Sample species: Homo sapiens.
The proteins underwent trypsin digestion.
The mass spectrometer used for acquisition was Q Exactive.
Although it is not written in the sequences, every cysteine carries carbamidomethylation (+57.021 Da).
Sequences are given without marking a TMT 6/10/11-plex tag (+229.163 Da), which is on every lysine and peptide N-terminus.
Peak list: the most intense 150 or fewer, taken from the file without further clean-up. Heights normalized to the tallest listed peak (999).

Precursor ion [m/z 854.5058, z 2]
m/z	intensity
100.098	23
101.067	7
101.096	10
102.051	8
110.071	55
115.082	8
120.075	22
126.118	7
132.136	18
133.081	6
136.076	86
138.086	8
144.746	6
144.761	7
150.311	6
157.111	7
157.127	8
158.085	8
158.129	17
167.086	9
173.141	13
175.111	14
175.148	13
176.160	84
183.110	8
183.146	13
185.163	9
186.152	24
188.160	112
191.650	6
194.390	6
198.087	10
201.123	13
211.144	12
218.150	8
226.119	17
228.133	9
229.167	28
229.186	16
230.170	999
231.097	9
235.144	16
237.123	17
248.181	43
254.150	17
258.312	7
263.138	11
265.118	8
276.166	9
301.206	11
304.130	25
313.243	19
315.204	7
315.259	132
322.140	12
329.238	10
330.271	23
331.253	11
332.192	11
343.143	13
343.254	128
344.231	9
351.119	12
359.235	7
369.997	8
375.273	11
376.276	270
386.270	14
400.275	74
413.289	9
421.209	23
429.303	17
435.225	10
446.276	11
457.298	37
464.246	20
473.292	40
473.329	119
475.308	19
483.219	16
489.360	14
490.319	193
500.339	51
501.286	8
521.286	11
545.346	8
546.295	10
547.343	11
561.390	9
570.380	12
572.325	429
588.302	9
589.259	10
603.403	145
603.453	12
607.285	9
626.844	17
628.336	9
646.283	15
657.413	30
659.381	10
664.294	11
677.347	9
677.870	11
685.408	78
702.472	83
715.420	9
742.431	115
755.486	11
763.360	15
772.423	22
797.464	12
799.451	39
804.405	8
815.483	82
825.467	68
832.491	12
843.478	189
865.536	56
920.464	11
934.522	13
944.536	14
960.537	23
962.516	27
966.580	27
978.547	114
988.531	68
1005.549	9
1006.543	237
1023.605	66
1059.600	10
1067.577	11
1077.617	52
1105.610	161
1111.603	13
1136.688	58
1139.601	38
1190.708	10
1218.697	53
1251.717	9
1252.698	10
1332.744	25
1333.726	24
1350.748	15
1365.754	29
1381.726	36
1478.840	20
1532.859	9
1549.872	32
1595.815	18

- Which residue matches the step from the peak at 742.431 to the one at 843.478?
  Peak-to-peak difference 101.047; matches threonine (T), residue mass 101.048.

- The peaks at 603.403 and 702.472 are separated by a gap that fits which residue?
  The gap amounts to 99.069; the matching residue is valine (V) at residue mass 99.068.

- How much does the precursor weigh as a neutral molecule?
  M = (m/z − 1.00728) × 2 = 1706.997 Da.

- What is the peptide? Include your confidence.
  LGGDLGTYVINK
Posterior probability: 0.99

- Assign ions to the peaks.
  376.28 (y1), 490.32 (y2), 603.40 (y3), 702.47 (y4), 865.54 (y5), 966.58 (y6), 1023.61 (y7), 1136.69 (y8), 1251.72 (y9), 1365.75 (y11), 343.25 (b1), 400.28 (b2), 457.30 (b3), 572.33 (b4), 685.41 (b5), 742.43 (b6), 843.48 (b7), 1006.54 (b8), 1105.61 (b9), 1218.70 (b10), 1332.74 (b11), 473.29 (y2-NH3), 825.47 (b7-H2O), 988.53 (b8-H2O), 315.26 (a1), 429.30 (a3), 657.41 (a5), 815.48 (a7), 978.55 (a8), 1077.62 (a9), 228.13 (internal IN), 235.14 (internal YV-CO), 237.12 (internal TY-CO), 263.14 (internal YV), 265.12 (internal TY), 304.13 (internal GTY-H2O), 322.14 (internal GTY), 421.21 (internal GTYV), 435.23 (internal LGTY), 136.08 (immonium Y), 230.17 (intact tag), 126.12 (reporter)